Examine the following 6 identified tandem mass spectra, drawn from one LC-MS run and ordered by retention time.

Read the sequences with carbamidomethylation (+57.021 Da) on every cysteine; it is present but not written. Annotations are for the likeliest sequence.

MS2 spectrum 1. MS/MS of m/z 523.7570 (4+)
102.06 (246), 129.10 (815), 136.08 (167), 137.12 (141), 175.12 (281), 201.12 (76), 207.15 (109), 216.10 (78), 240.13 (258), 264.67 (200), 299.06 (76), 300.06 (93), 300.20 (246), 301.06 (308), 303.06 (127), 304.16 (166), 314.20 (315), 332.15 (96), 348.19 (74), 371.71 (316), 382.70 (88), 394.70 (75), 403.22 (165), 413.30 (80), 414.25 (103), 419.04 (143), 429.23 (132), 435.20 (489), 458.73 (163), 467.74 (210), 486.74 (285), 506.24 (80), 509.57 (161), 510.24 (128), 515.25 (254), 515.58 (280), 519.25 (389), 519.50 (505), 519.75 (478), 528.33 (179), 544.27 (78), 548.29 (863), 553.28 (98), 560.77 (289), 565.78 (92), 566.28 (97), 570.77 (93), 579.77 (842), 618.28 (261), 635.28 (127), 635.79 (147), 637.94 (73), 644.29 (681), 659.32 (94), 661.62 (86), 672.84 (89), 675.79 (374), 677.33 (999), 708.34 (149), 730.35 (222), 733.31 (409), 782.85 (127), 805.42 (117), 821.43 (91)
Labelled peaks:
ion	m/z
E immonium	102.06
y_1	175.12
b_3++	207.15
b_4++	264.67
y_2	304.16
b_5++	314.20
b_6++	371.71
y_6-NH3++	394.70
y_6++	403.22
b_3	413.30
b_7++	429.23
y_3	435.20
y_7-H2O++	458.73
y_7++	467.74
b_8++	486.74
b_9-H2O++	506.24
b_9++	515.25
b_13+++	515.58
parent-H2O++++	519.25
parent-NH3++++	519.50
parent-NH3++++ isotope	519.75
b_4	528.33
y_4	548.29
b_14+++	553.28
y_9++	560.77
b_10-H2O++	570.77
b_10++	579.77
y_10++	618.28
b_11-H2O++	635.28
b_11++	644.29
y_5-H2O	659.32
y_11++	675.79
y_5	677.33
b_12++	708.34
y_12++	733.31
y_13++	782.85
y_6	805.42
Putative IDs:
1. RKKDVDDDGEEKELMER: 0.99
Formula: C84H142N26O34S; Theoretical neutral mass: 2090.9902 Da; Intensity explained: 72%

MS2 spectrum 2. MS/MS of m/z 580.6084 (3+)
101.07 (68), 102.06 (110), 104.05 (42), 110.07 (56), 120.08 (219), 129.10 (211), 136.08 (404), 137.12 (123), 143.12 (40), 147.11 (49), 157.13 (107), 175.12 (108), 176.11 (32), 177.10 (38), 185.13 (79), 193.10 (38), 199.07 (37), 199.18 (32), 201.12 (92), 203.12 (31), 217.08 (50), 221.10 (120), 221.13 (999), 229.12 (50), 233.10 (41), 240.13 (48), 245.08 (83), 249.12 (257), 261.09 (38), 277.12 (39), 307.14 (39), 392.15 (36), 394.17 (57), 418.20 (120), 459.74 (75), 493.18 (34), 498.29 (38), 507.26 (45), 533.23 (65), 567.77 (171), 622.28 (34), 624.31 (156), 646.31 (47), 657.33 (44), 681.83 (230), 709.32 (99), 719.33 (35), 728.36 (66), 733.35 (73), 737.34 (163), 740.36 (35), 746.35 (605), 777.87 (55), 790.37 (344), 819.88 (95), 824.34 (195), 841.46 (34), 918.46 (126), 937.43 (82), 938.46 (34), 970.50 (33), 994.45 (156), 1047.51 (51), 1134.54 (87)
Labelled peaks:
ion	m/z
Q immonium	101.07
E immonium	102.06
F immonium	120.08
y_1	175.12
int(SE-H2O)	199.07
int(IS)	201.12
int(SE)	217.08
a_2	221.13
int(DI)	229.12
int(ED)	245.08
b_2	249.12
int(FE)	277.12
int(FED)	392.15
y_3	418.20
y_8++	459.74
y_4	533.23
y_10++	567.77
y_11++	624.31
y_5	646.31
y_12++	681.83
y_6	733.35
y_13-H2O++	737.34
y_13++	746.35
y_7	790.37
y_14++	819.88
y_8	918.46
y_9	1047.51
y_10	1134.54
Putative IDs:
1. TFEDISEKGSLDQDR: 0.99
Formula: C72H114N20O30; Theoretical neutral mass: 1738.8010 Da; Intensity explained: 63%

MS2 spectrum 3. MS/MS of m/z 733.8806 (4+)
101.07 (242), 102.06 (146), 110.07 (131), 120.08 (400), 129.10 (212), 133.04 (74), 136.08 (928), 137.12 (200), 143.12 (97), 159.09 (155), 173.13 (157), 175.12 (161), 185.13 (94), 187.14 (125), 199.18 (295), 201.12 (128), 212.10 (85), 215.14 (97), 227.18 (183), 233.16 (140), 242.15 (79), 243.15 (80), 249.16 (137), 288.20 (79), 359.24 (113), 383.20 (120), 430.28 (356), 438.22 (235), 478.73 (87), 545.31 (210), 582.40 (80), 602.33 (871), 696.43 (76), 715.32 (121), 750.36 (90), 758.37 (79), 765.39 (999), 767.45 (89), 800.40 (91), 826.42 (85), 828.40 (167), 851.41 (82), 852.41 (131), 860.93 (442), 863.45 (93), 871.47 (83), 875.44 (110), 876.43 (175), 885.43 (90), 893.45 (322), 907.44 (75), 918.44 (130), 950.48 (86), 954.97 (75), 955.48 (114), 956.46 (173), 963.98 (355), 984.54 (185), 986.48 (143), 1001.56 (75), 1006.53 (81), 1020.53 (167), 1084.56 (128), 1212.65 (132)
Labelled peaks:
ion	m/z
Q immonium	101.07
E immonium	102.06
Y immonium	136.08
y_1	175.12
int(AL)	185.13
a_2	199.18
b_2	227.18
int(IQ)	242.15
y_2	288.20
y_3	359.24
y_7++	383.20
y_4	430.28
y_8-H2O++	438.22
y_5	545.31
b_5	582.40
y_6	602.33
y_7	765.39
y_16-NH3++	852.41
y_16++	860.93
b_15++	863.45
y_8-H2O	875.44
y_8-NH3	876.43
y_8	893.45
y_17++	918.44
b_18++	963.98
b_9	984.54
y_9	1006.53
b_19++	1020.53
b_20++	1084.56
b_11	1212.65
Putative IDs:
1. ILNKIESGELDPERMGSGIQYGDAALR: 0.99
Formula: C125H206N36O43S; Theoretical neutral mass: 2931.4760 Da; Intensity explained: 65%

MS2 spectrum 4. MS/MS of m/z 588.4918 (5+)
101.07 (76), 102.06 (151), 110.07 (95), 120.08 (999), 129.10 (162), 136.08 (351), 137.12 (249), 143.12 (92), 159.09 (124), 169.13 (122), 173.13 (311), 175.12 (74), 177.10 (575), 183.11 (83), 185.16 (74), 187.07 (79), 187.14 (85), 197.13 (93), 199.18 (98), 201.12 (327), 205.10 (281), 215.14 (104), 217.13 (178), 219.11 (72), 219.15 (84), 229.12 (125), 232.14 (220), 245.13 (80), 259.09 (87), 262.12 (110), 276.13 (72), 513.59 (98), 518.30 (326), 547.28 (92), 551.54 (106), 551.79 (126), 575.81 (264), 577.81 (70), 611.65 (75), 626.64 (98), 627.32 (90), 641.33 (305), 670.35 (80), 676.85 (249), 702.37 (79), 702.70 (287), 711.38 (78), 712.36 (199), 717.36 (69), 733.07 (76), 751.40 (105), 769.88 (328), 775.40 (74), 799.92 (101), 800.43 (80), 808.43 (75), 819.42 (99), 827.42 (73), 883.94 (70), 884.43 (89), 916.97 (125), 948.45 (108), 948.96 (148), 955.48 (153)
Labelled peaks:
ion	m/z
E immonium	102.06
H immonium	110.07
F immonium	120.08
Y immonium	136.08
int(VT-CO)	173.13
y_1	175.12
a_2	177.10
int(VT-H2O)	183.11
int(DA)	187.07
int(VT)	201.12
b_2	205.10
int(VE)	229.12
y_2	232.14
int(EE)	259.09
b_3	262.12
y_14+++	513.59
y_9++	518.30
y_10++	575.81
y_11++	641.33
y_12++	676.85
y_6	711.38
y_13++	712.36
y_14++	769.88
y_15++	819.42
y_16++	883.94
y_17++	948.45
y_17++ isotope	948.96
Putative IDs:
1. GFGFVTYATVEEVDAAMN[+0.9840]ARPHKVDGR: 0.99
Formula: C129H196N36O41S; Theoretical neutral mass: 2937.4079 Da; Intensity explained: 61%

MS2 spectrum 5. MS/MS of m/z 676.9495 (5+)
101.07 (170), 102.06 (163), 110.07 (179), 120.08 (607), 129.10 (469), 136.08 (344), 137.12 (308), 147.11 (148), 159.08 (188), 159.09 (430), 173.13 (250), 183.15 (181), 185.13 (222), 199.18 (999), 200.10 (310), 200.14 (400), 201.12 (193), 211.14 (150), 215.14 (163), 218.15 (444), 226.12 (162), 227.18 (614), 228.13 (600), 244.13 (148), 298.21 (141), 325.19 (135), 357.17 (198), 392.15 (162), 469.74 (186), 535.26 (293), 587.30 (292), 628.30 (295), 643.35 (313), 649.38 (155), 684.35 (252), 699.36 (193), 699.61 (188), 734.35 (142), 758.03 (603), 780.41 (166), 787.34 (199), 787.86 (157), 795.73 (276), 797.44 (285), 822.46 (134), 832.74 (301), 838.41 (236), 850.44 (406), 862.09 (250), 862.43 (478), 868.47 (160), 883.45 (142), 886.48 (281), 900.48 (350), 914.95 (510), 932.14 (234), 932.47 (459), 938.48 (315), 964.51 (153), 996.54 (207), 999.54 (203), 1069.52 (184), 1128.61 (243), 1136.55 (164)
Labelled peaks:
ion	m/z
Q immonium	101.07
E immonium	102.06
H immonium	110.07
y_1-H2O	129.10
Y immonium	136.08
y_1	147.11
int(AS)	159.08
W immonium	159.09
int(PL-CO)	183.15
int(LA)	185.13
a_2	199.18
int(AQ)	200.10
y_2-H2O	200.14
y_2-NH3	201.12
int(PL)	211.14
y_2	218.15
b_2	227.18
int(DK)	244.13
b_3	298.21
y_10+++	357.17
y_9++	469.74
y_10++	535.26
b_6	587.30
y_11++	628.30
y_6	643.35
b_7	684.35
y_19+++	734.35
y_20+++	758.03
y_7	780.41
y_21+++	795.73
b_8	797.44
y_22+++	838.41
y_23+++	862.09
y_23+++ isotope	862.43
b_9	868.47
y_16++	914.95
y_25+++	932.14
y_25+++ isotope	932.47
y_9	938.48
b_10	996.54
y_10	1069.52
y_20++	1136.55
Putative IDs:
1. LLASSDPLAQIAEDKPYAELWMGTHPRGDAK: 0.99
Formula: C150H234N40O47S; Theoretical neutral mass: 3379.6871 Da; Intensity explained: 69%

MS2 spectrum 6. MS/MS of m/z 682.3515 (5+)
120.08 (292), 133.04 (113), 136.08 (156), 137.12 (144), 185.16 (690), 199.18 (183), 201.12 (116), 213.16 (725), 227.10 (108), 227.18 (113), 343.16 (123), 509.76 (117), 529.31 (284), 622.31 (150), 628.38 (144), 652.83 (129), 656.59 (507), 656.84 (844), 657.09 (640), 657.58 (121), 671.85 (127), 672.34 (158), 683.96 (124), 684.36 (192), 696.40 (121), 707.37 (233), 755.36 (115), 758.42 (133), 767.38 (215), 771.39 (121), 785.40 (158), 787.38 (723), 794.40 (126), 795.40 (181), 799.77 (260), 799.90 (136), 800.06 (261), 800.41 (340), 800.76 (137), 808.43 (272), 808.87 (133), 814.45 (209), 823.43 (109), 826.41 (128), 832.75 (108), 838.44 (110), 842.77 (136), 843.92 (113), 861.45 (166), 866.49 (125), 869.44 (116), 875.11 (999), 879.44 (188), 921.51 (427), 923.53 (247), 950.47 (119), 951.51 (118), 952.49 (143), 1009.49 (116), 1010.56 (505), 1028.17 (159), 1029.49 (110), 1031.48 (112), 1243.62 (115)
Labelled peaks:
ion	m/z
C(cam) immonium	133.04
Y immonium	136.08
a_2	185.16
int(LI-CO)	199.18
b_2	213.16
int(PE)	227.10
int(LI)	227.18
int(IGGD)	343.16
y_4	529.31
y_9++	622.31
y_5	628.38
y_10++	671.85
b_7	684.36
y_11++	707.37
b_8	785.40
y_12++	787.38
y_6	814.45
y_21+++	842.77
y_13++	843.92
b_17++	861.45
y_22+++	875.11
y_14++	879.44
y_7	951.51
y_27+++	1028.17
y_9	1243.62
Putative IDs:
1. VLIGGDETPEGQRAVQALCAVYEHWVPREK: 0.99
Formula: C150H235N43O46S; Theoretical neutral mass: 3406.7092 Da; Intensity explained: 44%

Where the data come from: This sample is of Homo sapiens origin. Experimental condition: material: prostate tissue, FFPE radical prostatectomy; extract: whole cell protein extract, FASP digest; method: super-SILAC spike-in, SAX fractionation, Q Exactive. The sample was digested using trypsin. Note that fragmentation was by HCD.